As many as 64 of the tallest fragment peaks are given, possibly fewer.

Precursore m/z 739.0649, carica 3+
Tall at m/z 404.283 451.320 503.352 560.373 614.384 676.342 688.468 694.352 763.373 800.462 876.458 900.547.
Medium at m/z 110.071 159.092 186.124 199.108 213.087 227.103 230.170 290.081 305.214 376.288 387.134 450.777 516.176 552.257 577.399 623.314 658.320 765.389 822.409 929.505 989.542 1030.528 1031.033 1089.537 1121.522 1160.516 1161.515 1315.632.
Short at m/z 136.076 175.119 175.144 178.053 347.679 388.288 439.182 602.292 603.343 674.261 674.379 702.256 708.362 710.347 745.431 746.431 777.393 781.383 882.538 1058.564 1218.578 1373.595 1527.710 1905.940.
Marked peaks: 136.076: Y immonium; 159.092: W immonium; 305.214: cleaved tag; 387.134: internal-PEC[Carbamidomethyl]; 439.182: internal-PDPE; 450.777: b6^2; 451.320: y1; 516.176: internal-PEC[Carbamidomethyl]E; 614.384: y2; 658.320: y7^2; 688.468: b4; 702.256: internal-PEC[Carbamidomethyl]EW; 708.362: b10^2; 800.462: y3; 882.538: b6-H2O; 900.547: b6; 929.505: y4; 1058.564: y12^2; 1089.537: y5; 1218.578: y6; 1315.632: y7; 1527.710: y9
Sequence: VVGK[TMTpro]PDPEC[Carbamidomethyl]EWYK[TMTpro] 0.99
Formula: C89[13C]14H157N19[15N]4O28S
Monoisotopic mass: 2214.1640 Da
Mass error: +4.0 ppm
Bonds covered: 9 of 12
Protein match: Titin (Ttn, A2ASS6)
Location: 2107-2119
Protein's organism: Mus musculus
Measured neutral mass: 2214.173 Da

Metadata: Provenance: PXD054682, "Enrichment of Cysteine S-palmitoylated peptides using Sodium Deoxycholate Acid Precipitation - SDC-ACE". Species listed for the study: Acyrthosiphon pisum and Mus musculus. Sample conditions: material: tissue membrane protein fraction (pooled TMT mix of six tissues); tmt channels: kidney, heart, brain, liver, brown adipose tissue, white adipose tissue (2 replicates each), tissue mixture; extract: SDC-ACE enriched de-palmitoylated peptides; method: TMTpro labelling, high pH RP fractionation, Orbitrap Exploris 480, HCD; fraction: high pH fraction 05. The digestion used trypsin. Precursor fragmentation: HCD.